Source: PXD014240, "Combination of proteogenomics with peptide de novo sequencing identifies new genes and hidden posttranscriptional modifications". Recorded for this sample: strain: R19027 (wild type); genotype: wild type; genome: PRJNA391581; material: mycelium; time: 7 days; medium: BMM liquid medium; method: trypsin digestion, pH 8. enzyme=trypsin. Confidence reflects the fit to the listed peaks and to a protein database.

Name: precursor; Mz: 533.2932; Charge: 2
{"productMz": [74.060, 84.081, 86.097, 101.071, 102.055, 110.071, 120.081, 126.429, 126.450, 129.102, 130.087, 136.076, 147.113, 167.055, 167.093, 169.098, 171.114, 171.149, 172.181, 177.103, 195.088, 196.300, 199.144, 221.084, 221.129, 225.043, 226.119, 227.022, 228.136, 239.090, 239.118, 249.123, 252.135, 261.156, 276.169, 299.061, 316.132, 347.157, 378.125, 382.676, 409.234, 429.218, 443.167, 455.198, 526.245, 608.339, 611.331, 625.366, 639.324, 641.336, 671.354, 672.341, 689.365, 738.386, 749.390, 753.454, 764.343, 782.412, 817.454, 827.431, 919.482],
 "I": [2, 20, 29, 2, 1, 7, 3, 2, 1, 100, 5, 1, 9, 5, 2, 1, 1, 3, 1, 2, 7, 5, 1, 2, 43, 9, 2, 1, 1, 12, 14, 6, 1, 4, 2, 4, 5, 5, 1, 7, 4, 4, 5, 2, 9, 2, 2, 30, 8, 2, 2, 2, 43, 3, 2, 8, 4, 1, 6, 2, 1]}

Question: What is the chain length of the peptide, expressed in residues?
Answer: 9 residues.

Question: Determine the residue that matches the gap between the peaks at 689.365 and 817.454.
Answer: Here the gap is 128.089, a match for lysine (K) with its residue mass of 128.095.

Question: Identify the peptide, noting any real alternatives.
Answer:
1. TFKPAM(+15.99)LNK, 98%

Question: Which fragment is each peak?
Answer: a1 74.060; imm K-NH3 84.081; imm L/I 86.097; imm F 120.081; y1-H2O 129.102; y1-NH3 130.087; y1 147.113; a2 221.129; b2 249.123; y2 261.156; int(PAM(+15.99)) 316.132; y7 2+ 409.234; int(PAM(+15.99)L) 429.218; y6-CH4SO 625.366; y6-NH3 672.341; y6 689.365; y7 817.454

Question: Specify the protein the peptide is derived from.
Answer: 2-nitropropane dioxygenase (SMACR_03971, A0A8S8ZZX3), residues 192 to 200.

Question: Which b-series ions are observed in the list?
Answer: b2.

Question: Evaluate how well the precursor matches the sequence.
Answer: The calculated m/z equals 533.2917; accordingly, the error equals +2.8 ppm.